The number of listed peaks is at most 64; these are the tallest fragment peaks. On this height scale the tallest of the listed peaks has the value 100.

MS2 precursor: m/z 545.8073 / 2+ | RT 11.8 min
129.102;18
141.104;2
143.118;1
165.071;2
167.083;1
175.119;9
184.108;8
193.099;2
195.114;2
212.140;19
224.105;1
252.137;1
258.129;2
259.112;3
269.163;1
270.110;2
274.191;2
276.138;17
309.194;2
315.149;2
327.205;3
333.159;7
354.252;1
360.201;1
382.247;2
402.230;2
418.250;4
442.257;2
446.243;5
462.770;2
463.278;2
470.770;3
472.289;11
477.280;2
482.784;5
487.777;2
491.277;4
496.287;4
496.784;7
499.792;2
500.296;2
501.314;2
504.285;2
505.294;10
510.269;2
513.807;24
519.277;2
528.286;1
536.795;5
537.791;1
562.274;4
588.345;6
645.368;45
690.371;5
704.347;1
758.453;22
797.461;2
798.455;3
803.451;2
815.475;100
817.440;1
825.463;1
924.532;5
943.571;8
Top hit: M[+15.9949]KGLGSNIVR - very high, 99%
PTMs: oxidation on M1
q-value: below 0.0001
Source protein: Large ribosomal subunit protein uL14 (rpl14, Q6LXE3)
Location: 1-10
Species: Methanococcus maripaludis
Neutral mass: 1089.600 Da
Residues the ladder does not order: none
Matched peaks: 175.119 is y1, 274.191 is y2, 501.314 is y4, 588.345 is y5, 645.368 is y6, 758.453 is y7, 815.475 is y8, 943.571 is y9, 472.289 is y9²⁺, 276.138 is b2, 333.159 is b3, 446.243 is b4, 252.137 is b5²⁺, 704.347 is b7, 797.461 is y8-H2O, 798.455 is y8-NH3, 212.140 is b2-CH4SO, 258.129 is b2-H2O, 259.112 is b2-NH3, 269.163 is b3-CH4SO, 315.149 is b3-H2O, 382.247 is b4-CH4SO, 418.250 is a4, 513.807 is precursor-CH4SO²⁺, 327.205 is internal NIV

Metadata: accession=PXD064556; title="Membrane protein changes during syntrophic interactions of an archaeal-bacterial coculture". Species listed for the study: Nitratidesulfovibrio vulgaris str. Hildenborough and Methanococcus maripaludis S2. Experimental condition: treatment: monoculture; material: whole cells; medium: CCMA medium, anaerobic, 37 °C; time: stationary phase. Enzymatic digestion was performed using trypsin. The spectra come from Orbitrap Exploris 480, and fragmentation was by HCD.